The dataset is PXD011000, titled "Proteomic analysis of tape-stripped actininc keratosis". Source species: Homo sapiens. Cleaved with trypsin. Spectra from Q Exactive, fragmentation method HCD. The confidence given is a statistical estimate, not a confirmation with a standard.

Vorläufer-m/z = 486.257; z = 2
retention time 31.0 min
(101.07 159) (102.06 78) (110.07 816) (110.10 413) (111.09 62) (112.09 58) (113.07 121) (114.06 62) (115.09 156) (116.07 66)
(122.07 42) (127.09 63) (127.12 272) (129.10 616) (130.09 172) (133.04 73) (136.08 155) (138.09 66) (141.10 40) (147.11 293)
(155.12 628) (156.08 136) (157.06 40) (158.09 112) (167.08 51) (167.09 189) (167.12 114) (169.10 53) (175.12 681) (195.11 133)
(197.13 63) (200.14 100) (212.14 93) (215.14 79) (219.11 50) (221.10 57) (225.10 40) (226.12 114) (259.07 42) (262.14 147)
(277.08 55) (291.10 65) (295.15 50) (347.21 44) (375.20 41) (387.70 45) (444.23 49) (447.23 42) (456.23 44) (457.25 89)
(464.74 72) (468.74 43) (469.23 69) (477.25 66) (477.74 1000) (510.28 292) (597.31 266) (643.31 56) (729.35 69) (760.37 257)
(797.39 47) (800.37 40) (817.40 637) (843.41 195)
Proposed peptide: [+26.0157]-KGYSPTHR (90%)
Modifications: an acetaldehyde adduct on the N-terminus
Calculated mass: 970.4985 Da
Bond coverage: 5 of 7
Protein: Filaggrin (FLG, P20930)
Order taken from the database: P5-H7
What each peak is: 110.07 imm. H, 112.09 imm. R-NH3, 127.12 a1, 136.08 imm. Y, 155.12 b1, 158.09 y1-NH3, 175.12 y1, 195.11 b2-NH3, 212.14 b2, 295.15 y2-NH3, 347.21 a3, 375.20 b3, 444.23 b4-H2O, 477.25 precursor-H2O(2+), 477.74 precursor-NH3(2+), 510.28 y4, 597.31 y5, 643.31 b6-NH3, 760.37 y6, 797.39 b7, 800.37 y7-NH3, 817.40 y7